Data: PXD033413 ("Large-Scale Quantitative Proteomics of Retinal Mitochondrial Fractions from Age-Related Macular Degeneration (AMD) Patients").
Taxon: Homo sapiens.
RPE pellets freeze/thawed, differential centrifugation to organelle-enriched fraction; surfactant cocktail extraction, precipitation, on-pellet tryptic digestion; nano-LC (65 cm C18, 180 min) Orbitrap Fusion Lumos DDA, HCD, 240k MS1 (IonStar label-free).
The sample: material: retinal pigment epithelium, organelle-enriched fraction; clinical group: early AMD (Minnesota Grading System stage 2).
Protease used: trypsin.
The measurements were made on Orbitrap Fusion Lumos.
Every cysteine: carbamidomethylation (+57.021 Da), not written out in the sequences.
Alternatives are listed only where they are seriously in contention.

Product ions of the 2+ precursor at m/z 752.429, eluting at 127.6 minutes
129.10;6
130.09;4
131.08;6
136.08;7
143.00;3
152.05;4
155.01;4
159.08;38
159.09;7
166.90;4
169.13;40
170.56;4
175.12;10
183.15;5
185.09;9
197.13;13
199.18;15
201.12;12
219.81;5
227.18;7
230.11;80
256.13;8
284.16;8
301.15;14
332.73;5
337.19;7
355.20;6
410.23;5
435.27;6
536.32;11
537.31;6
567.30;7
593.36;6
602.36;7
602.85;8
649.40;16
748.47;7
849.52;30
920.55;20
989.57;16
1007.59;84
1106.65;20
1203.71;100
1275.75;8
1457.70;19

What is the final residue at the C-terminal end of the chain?
Arginine (R).

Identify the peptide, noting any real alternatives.
TGAAPVSATVLTFLR [almost certain]

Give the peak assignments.
175.12: y1 +R; 435.27: y3 +FL; 536.32: y4 +T; 649.40: y5 +L; 748.47: y6 +V; 849.52: y7 +T; 920.55: y8 +A; 1007.59: y9 +S; 1106.65: y10 +V; 1203.71: y11 +P; 602.36: y11^2; 159.08: b2 +TG; 230.11: b3 +A; 301.15: b4 +A; 989.57: y9-18; 131.08: a2; 169.13: internal PV-28; 197.13: internal PV; 201.12: internal TV; 284.16: internal PVS; 355.20: internal APVS

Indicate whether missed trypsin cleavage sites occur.
Missed sites: 0.

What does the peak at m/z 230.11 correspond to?
m/z 230.11 represents b3, namely the first 3 residues (TGA), charge 1+.

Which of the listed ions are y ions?
y1, y3, y4, y5, y6, y7, y8, y9, y10 and y11.